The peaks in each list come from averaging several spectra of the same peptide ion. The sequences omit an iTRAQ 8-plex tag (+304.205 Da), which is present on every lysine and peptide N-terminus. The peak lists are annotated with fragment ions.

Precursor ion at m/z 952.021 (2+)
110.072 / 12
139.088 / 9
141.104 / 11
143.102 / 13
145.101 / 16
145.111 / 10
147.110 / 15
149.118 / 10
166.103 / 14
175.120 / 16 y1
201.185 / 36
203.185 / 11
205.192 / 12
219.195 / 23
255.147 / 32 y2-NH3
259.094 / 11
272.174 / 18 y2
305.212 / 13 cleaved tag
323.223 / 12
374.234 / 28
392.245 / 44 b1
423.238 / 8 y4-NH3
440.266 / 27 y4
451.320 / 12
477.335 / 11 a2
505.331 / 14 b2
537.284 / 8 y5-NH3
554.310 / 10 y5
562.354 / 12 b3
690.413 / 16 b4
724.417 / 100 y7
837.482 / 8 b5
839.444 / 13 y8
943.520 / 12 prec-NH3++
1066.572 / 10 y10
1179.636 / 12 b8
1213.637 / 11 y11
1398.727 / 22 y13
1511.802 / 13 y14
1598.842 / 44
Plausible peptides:
1. SLGQFNLDGINPAPR, 99%
Mods: only the fixed ones; Molecular formula: C77[13C]7H135N24[15N]O25; Explained intensity: 59%; Backbone bonds with an ion: 11 of 14; Protein match: Chaperone protein DnaK (dnaK, P0A6Y8); Location: 453-467; Order not shown by the fragments: N6-L7, G9-I10, P12-A13

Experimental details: This sample is of Escherichia coli origin. MS2 fragmentation method: HCD.